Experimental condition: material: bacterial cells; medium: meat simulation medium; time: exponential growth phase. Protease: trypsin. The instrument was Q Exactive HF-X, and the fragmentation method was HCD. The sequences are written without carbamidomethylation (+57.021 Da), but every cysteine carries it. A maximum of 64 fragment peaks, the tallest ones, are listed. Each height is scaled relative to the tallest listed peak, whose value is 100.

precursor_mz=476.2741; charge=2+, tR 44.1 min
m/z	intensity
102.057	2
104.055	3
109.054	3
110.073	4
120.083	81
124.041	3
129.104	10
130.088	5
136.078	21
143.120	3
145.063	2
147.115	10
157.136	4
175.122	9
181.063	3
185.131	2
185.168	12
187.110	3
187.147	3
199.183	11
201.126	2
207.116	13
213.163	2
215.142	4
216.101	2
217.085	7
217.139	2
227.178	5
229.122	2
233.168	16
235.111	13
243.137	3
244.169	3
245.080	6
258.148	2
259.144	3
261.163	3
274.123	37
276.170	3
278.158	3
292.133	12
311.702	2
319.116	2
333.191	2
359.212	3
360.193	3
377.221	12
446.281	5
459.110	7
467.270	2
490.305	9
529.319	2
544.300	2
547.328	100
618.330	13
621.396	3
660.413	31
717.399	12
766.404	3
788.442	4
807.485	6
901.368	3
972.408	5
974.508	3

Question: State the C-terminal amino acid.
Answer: Arginine, i.e. R.

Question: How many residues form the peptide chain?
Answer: It contains 9 residues.

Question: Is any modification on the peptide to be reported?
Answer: Nope.

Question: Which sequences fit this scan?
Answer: GSFIGLTTR - confident

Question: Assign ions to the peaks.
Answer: y5 at 547.328, Imm-F at 120.083, b3-H2O at 274.123, y6 at 660.413, internal FI-CO at 233.168, internal SF-CO at 207.116, internal SF at 235.111, b3 at 292.133, y3 at 377.221, y4 at 490.305, y1 at 175.122, y7 at 807.485, internal LT at 215.142, internal FI at 261.163, y2-NH3 at 259.144, y3-NH3 at 360.193, internal LT-CO at 187.147, y2 at 276.170, y3-H2O at 359.212, prec-H2O++ at 467.270, y5-H2O at 529.319, b2 at 145.063